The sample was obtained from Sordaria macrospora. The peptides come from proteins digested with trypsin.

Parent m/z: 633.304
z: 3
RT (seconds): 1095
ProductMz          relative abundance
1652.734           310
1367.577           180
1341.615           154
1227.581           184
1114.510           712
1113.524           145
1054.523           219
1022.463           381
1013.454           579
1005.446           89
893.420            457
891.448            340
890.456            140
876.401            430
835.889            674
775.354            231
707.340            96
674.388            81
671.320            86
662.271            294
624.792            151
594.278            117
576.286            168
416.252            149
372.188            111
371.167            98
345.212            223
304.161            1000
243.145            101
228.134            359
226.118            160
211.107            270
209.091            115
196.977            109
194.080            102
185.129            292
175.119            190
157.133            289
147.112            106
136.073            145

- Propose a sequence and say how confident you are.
  1. VQGSNANITHTINEDER (99%)

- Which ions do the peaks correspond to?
  y1 = 175.119 | b2-NH3 = 211.107 | b2 = 228.134 | y2 = 304.161 | b4 = 372.188 | y5 = 662.271 | b7 = 671.320 | y6 = 775.354 | y15^2 = 835.889 | y7 = 876.401 | y8 = 1013.454 | y9 = 1114.510 | y10 = 1227.581 | y11 = 1341.615 | y15-H2O = 1652.734

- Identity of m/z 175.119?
  At m/z 175.119: y1, corresponding to the last residue (R), charge 1+.

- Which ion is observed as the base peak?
  The peak at m/z 304.161 is assigned to y2, which represents the last 2 residues (ER), charge 1+.